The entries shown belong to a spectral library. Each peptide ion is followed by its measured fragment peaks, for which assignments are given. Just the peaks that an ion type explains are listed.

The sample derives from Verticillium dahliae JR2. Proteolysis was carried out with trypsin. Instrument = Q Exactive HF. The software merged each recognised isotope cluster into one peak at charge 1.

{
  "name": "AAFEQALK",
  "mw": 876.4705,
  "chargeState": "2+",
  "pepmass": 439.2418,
  "peak_list": {"115.087": [631, "a2"], "120.081": [736, "imm F"], "129.103": [221, "y1-H2O"], "130.087": [96, "y1-NH3"], "143.082": [359, "b2"], "147.113": [175, "y1"], "249.124": [135, "int(FE-CO)"], "260.197": [103, "y2"], "277.119": [109, "int(FE)"], "331.235": [121, "y3"], "459.294": [234, "y4"], "476.212": [111, "int(AFEQ)"], "588.336": [480, "y5"], "735.405": [999, "y6"], "806.441": [160, "y7"]}
}
Assignment confidence: 99%

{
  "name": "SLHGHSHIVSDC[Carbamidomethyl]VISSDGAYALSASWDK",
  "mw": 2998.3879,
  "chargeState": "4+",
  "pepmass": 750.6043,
  "peak_list": {"207.112": [96, "int(AY-CO)"], "235.108": [108, "int(AY)"], "262.139": [161, "y2"], "338.182": [61, "b3"], "347.122": [68, "int(SSDG)"], "448.219": [145, "y3"], "535.252": [321, "y4"], "606.288": [350, "y5"], "693.320": [896, "y6"], "756.351": [69, "b7"], "806.402": [817, "y7"], "815.398": [110, "b15^2+"], "869.436": [83, "b8"], "877.442": [651, "y8"], "968.505": [338, "b9"], "1040.505": [440, "y9"], "1168.558": [119, "y11"], "1170.569": [328, "b11"], "1330.597": [655, "b12"], "1401.669": [220, "a13"], "1429.664": [999, "b13"], "1542.752": [547, "b14"], "1831.832": [124, "b17"], "1870.838": [64, "b18-H2O"], "1888.859": [659, "b18"], "1931.894": [121, "a19"], "1941.893": [90, "b19-H2O"], "1959.891": [742, "b19"], "2122.950": [113, "b20"]}
}
Assignment confidence: 99%